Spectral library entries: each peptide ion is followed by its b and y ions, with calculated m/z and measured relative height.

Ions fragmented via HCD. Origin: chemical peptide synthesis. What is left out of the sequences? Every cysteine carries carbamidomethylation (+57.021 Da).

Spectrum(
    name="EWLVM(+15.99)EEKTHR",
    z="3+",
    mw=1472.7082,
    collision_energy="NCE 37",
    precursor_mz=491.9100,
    productMz=[473.724, 799.406, 175.119, 413.226, 670.363, 541.320, 523.258, 312.178, 946.441, 579.800, 335.685, 400.206, 316.129, 271.164, 429.213, 207.116],
    intensity=[100, 96, 85, 66, 66, 63, 62, 29, 27, 22, 12, 11, 6, 5, 4, 2],
    label=["y7(2+)", "y6", "y1", "y3", "y5", "y4", "y8(2+)", "y2", "y7", "y9(2+)", "y5(2+)", "y6(2+)", "b2", "y4(2+)", "b3", "y3(2+)"]
)

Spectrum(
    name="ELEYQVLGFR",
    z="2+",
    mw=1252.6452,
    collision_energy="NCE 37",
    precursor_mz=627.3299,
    productMz=[591.361, 882.483, 492.293, 719.420, 379.209, 1011.526, 175.119, 243.134, 322.187, 372.177, 535.240],
    intensity=[100, 97, 92, 87, 76, 76, 62, 53, 12, 11, 2],
    label=["y5", "y7", "y4", "y6", "y3", "y8", "y1", "b2", "y2", "b3", "b4"]
)

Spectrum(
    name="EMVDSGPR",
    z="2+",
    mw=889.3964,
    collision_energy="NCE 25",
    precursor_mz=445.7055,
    productMz=[531.252, 630.321, 416.225, 329.193, 315.664, 261.090, 272.172, 381.184, 761.361, 175.119, 360.159, 475.186, 266.130, 208.616],
    intensity=[100, 55, 51, 24, 16, 14, 6, 3, 2, 1, 1, 1, 1, 1],
    label=["y5", "y6", "y4", "y3", "y6(2+)", "b2", "y2", "y7(2+)", "y7", "y1", "b3", "b4", "y5(2+)", "y4(2+)"]
)

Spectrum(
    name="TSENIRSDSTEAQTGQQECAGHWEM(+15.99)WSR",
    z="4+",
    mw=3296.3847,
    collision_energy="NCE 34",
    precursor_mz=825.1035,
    productMz=[889.362, 1220.539, 903.417, 175.119, 189.087, 724.308, 939.886, 910.388, 262.151, 1091.496, 990.449, 668.271, 701.358, 448.230, 595.266, 552.738, 545.257, 1175.505, 1419.635, 796.822, 732.793, 610.773, 432.173],
    intensity=[100, 97, 76, 66, 56, 52, 49, 44, 40, 33, 33, 32, 31, 31, 28, 27, 24, 24, 24, 23, 21, 19, 16],
    label=["y14(2+)", "b11", "b8", "y1", "b2", "y5", "y15(2+)", "y6", "y2", "b10", "b9", "y10(2+)", "b6", "y3", "y4", "y8(2+)", "b5", "y9", "b13", "y12(2+)", "y11(2+)", "b11(2+)", "b4"]
)

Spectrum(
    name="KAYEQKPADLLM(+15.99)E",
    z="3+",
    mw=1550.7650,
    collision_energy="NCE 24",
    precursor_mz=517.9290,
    productMz=[629.346, 572.803, 295.096, 148.060, 702.863, 620.304, 516.261, 492.245, 363.203, 748.399, 408.180, 200.139, 1031.516, 458.748, 374.703, 804.381, 916.489, 521.264, 1144.600, 423.229],
    intensity=[100, 48, 39, 37, 30, 12, 9, 5, 4, 4, 2, 2, 1, 1, 1, 1, 1, 1, 1, 1],
    label=["b11(2+)", "b10(2+)", "y2", "y1", "b12(2+)", "b5", "b9(2+)", "b4", "b3", "b6", "y3", "b2", "b9", "b8(2+)", "b6(2+)", "y7", "b8", "y4", "b10", "b7(2+)"]
)

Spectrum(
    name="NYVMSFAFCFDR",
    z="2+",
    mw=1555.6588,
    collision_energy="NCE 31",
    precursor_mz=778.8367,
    productMz=[1180.491, 1049.451, 377.182, 278.114, 1279.560, 815.350, 962.419, 744.313, 175.119, 597.245, 437.214, 290.146, 508.222, 595.254],
    intensity=[100, 67, 60, 58, 49, 30, 27, 22, 17, 12, 4, 4, 1, 1],
    label=["y9", "y8", "b3", "b2", "y10", "y6", "y7", "y5", "y1", "y4", "y3", "y2", "b4", "b5"]
)

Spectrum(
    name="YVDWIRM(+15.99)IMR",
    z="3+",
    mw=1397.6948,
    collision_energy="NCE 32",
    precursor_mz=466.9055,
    productMz=[568.789, 618.323, 511.275, 175.119, 263.139, 418.236, 835.464, 378.166],
    intensity=[100, 50, 31, 12, 8, 6, 2, 1],
    label=["y8(2+)", "y9(2+)", "y7(2+)", "y1", "b2", "y6(2+)", "y6", "b3"]
)

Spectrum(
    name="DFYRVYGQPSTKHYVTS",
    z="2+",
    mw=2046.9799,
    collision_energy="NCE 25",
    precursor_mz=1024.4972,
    productMz=[921.452, 871.918, 971.976, 1029.479, 606.288, 966.984, 1019.516, 790.386, 1442.706, 844.399, 734.383, 681.336, 607.285, 901.420, 582.267],
    intensity=[100, 56, 55, 31, 21, 18, 14, 12, 9, 7, 5, 3, 3, 3, 2],
    label=["b15(2+)", "b14(2+)", "b16(2+)", "b8", "y5", "y16(2+)", "y9", "b13(2+)", "b12", "b6", "y6", "b5", "b10(2+)", "b7", "b4"]
)

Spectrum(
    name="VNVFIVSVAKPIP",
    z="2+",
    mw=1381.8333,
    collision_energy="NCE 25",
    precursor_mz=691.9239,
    productMz=[214.119, 116.071, 810.508, 313.187, 711.440, 573.340, 1267.777, 1070.661, 923.592, 460.255, 525.340, 454.302, 672.408, 326.207, 577.850, 624.408, 1169.729, 929.545, 858.508, 759.440, 1057.641, 634.392, 529.324, 229.155, 585.368, 1154.693, 1283.772, 535.834],
    intensity=[100, 100, 89, 83, 71, 55, 49, 48, 44, 43, 38, 32, 29, 26, 21, 21, 13, 13, 9, 9, 6, 5, 4, 4, 2, 2, 1, 1],
    label=["b2", "y1", "y8", "b3", "y7", "b5", "b12", "y10", "y9", "b4", "y5", "y4", "b6", "y3", "b11(2+)", "y6", "y11", "b9", "b8", "b7", "b10", "b12(2+)", "b10(2+)", "y2", "y11(2+)", "b11", "y12", "y10(2+)"]
)

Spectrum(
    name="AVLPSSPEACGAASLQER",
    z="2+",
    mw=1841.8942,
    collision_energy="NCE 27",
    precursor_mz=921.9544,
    productMz=[780.360, 836.902, 1288.595, 1559.712, 644.801, 171.113, 831.432, 991.463, 688.317, 284.197, 1062.500, 1375.627, 632.336, 1462.659, 703.373, 432.220, 555.314, 545.304, 175.119, 774.410, 304.162, 1191.542, 381.250],
    intensity=[100, 34, 29, 19, 12, 11, 7, 6, 6, 6, 5, 5, 4, 3, 3, 3, 2, 1, 1, 1, 1, 1, 1],
    label=["y15(2+)", "y16(2+)", "y12", "y15", "y12(2+)", "b2", "y8", "y9", "y13(2+)", "b3", "y10", "y13", "y5", "y14", "y6", "y3", "b6", "y4", "y1", "y7", "y2", "y11", "b4"]
)

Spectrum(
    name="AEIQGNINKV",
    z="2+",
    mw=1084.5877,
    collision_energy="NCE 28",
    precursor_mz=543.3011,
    productMz=[644.373, 201.087, 772.431, 885.515, 443.261, 314.171, 360.224, 246.181, 386.719, 587.351, 726.378, 473.308, 442.230, 613.294, 118.086, 840.421, 499.251, 1014.558],
    intensity=[100, 99, 76, 62, 39, 25, 22, 16, 11, 10, 10, 8, 6, 6, 4, 4, 3, 2],
    label=["y6", "b2", "y7", "y8", "y8(2+)", "b3", "y3", "y2", "y7(2+)", "y5", "b7", "y4", "b4", "b6", "y1", "b8", "b5", "y9"]
)

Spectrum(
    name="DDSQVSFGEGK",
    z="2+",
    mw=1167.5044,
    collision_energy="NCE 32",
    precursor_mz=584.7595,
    productMz=[624.299, 723.367, 231.061, 390.198, 204.134, 537.267, 147.113, 938.458, 851.426, 446.152, 318.093, 545.220, 333.177],
    intensity=[100, 67, 43, 33, 30, 27, 22, 14, 12, 9, 8, 5, 4],
    label=["y6", "y7", "b2", "y4", "y2", "y5", "y1", "y9", "y8", "b4", "b3", "b5", "y3"]
)

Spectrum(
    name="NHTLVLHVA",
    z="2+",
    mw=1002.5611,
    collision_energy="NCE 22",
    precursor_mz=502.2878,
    productMz=[408.230, 457.764, 252.109, 752.466, 445.266, 189.123, 651.419, 815.452, 678.393, 353.157, 326.182, 466.241, 439.266, 565.309, 538.335, 914.521],
    intensity=[100, 99, 44, 42, 21, 16, 15, 14, 13, 9, 9, 7, 7, 6, 6, 4],
    label=["b7(2+)", "b8(2+)", "b2", "y7", "y8(2+)", "y2", "y6", "b7", "b6", "b3", "y3", "b4", "y4", "b5", "y5", "b8"]
)

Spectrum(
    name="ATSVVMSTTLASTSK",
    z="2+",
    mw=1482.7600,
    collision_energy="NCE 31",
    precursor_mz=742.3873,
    productMz=[1026.514, 895.473, 1125.582, 808.441, 422.225, 493.262, 359.193, 707.393, 1224.650, 606.346, 147.113, 173.092, 458.261],
    intensity=[100, 66, 64, 38, 23, 21, 19, 18, 17, 13, 9, 6, 5],
    label=["y10", "y9", "y11", "y8", "y4", "y5", "b4", "y7", "y12", "y6", "y1", "b2", "b5"]
)